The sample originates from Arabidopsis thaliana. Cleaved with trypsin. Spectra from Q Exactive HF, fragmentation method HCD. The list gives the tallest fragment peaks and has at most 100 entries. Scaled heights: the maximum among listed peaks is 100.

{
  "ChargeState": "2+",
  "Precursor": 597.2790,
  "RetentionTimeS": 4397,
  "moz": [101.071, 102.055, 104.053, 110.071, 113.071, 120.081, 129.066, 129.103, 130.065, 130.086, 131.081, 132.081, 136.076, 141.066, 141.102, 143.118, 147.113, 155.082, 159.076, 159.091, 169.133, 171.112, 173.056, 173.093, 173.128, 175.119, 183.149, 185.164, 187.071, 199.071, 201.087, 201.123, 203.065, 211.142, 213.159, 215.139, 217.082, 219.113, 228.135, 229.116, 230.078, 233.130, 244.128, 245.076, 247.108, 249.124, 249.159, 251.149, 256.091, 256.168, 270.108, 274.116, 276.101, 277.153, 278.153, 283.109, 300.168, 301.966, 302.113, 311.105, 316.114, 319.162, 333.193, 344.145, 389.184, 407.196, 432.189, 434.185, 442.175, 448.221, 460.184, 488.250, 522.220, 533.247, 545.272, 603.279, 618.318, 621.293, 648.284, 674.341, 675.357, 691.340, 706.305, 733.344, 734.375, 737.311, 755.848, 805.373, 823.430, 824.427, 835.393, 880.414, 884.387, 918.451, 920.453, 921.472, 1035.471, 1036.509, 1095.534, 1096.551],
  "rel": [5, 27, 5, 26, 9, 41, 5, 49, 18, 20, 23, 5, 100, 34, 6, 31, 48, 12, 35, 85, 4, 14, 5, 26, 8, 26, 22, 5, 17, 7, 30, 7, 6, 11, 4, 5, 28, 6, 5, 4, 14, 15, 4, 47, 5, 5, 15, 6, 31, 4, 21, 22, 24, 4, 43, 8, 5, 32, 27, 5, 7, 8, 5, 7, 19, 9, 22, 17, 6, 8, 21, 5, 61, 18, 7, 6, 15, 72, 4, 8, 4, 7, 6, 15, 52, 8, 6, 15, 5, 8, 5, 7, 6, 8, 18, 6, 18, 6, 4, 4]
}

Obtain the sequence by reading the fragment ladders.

Taking the precursor at m/z 597.2790 with its charge of 2+, we get a neutral mass of 1192.543 Da.

Starting from water plus a proton (19.018), the y series reads from the C-terminus:
y1 147.113: +128.095 = K
y3 448.221: +301.108 = tentatively D + W, order unknown
y5 706.305: +258.084 = a mass that would fit E + E
y6 805.373: +99.068 = V
y7 918.451: +113.078 = L/I
Last y ion to whole peptide (MH+): 275.10 = tentatively M(+15.99) + Q, order unknown

b ions, from the N-terminus, starting at a proton (1.007):
b? 129.066: +128.059 = tentatively Q, or A + G, order unknown
b? 276.101: +147.035 = M(+15.99)
b? 389.184: +113.083 = L/I
b? 488.250: +99.066 = V

These steps get as far as [128.059]M[+15.9949]LV[258.084][301.108]K, leaving the gaps open. Mass does not tell L from I, so L stands for either.

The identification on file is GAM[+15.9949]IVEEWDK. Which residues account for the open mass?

128.059: GA, 128.059 by calculation
258.084: EE, 258.085 by calculation
301.108: WD, 301.106 by calculation
Total: 1192.543 Da calculated, 1192.543 Da from the precursor.

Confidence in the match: 0.99
Interpreted peaks: a2 101.071 | immonium E 102.055 | immonium M 104.053 | b2 129.066 | y1-H2O 129.103 | y1-NH3 130.086 | y1 147.113 | immonium W 159.091 | y2-H2O 244.128 | b3 276.101 | b4 389.184 | y3 448.221 | b5 488.250 | y8++ 533.247 | y5 706.305 | y6 805.373 | y7 918.451